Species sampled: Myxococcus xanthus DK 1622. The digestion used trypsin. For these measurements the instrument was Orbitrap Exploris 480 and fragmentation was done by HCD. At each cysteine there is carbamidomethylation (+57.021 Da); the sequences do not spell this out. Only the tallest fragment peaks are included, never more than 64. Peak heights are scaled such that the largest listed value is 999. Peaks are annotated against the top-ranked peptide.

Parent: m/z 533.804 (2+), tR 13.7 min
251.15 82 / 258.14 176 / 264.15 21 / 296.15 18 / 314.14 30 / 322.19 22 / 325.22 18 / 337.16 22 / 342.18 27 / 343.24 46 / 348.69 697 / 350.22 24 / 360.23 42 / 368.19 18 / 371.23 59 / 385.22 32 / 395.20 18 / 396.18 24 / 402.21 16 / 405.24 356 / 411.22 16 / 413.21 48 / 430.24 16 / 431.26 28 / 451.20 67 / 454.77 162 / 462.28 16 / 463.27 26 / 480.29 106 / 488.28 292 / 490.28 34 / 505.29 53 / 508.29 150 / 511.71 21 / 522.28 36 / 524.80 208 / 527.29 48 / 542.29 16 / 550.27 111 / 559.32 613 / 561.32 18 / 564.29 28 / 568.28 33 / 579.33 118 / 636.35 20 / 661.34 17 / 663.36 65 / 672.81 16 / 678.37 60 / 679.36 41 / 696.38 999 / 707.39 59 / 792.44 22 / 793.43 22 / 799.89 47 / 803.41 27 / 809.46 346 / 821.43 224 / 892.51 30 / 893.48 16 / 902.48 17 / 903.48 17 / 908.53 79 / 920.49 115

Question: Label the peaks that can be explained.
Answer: 251.15 -> int(IH), 258.14 -> b3+, 314.14 -> int(AGAN), 322.19 -> int(IHA), 337.16 -> int(HAGA), 342.18 -> int(GANV), 348.69 -> y7++, 360.23 -> y3+, 371.23 -> b4+, 402.21 -> b9-H2O++, 405.24 -> y8++, 411.22 -> b9++, 431.26 -> y4+, 454.77 -> y9++, 480.29 -> a5+, 488.28 -> y5+, 490.28 -> b5-H2O+, 505.29 -> y10++, 508.29 -> b5+, 524.80 -> precursor-H2O++, 542.29 -> y6-NH3+, 559.32 -> y6+, 561.32 -> b6-H2O+, 579.33 -> b6+, 636.35 -> b7+, 696.38 -> y7+, 707.39 -> b8+, 793.43 -> a9+, 803.41 -> b9-H2O+, 809.46 -> y8+, 821.43 -> b9+, 892.51 -> a10+, 902.48 -> b10-H2O+, 903.48 -> b10-NH3+, 908.53 -> y9+, 920.49 -> b10+

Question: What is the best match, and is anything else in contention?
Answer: GTVIHAGANVK
Conf.: 99%